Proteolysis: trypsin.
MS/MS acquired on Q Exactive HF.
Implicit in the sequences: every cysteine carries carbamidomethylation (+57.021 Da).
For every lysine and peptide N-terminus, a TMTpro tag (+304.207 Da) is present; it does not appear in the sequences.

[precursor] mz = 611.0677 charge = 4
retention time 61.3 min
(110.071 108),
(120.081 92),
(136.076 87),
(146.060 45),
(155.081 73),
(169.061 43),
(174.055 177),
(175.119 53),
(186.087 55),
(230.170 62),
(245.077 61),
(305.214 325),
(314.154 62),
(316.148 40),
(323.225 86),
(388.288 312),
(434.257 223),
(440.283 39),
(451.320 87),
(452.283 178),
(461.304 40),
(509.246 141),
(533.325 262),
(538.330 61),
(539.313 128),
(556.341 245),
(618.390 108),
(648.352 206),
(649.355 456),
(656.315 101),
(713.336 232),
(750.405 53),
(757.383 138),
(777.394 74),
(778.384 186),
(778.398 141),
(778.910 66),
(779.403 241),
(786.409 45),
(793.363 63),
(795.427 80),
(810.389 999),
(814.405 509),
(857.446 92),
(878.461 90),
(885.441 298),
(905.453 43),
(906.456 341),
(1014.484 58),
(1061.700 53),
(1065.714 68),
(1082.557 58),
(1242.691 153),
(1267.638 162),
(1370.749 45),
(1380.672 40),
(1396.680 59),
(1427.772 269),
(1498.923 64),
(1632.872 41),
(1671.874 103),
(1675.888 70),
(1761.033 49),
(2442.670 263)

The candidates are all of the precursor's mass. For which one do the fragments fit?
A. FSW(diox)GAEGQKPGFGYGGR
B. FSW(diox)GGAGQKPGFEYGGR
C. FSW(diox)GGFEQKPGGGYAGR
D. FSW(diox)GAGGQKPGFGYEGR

Answer: A, FSW(diox)GAEGQKPGFGYGGR. The counts of b and y ions that match are 15 for A, 6 for B, 5 for C and 8 for D.

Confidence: good, 90%
Peaks accounted for:
m/z 120.081: imm. F
m/z 136.076: imm. Y
m/z 175.119: y1
m/z 305.214: whole tag
m/z 452.283: b1
m/z 509.246: y5
m/z 539.313: b2
m/z 618.390: int GQK
m/z 656.315: y6
m/z 713.336: y7
m/z 757.383: b3
m/z 778.910: y12(2+)
m/z 786.409: a4
m/z 793.363: y8-NH3
m/z 810.389: y8
m/z 814.405: b4
m/z 857.446: a5
m/z 885.441: b5
m/z 1014.484: b6
m/z 1242.691: y9
m/z 1370.749: y10
m/z 1427.772: y11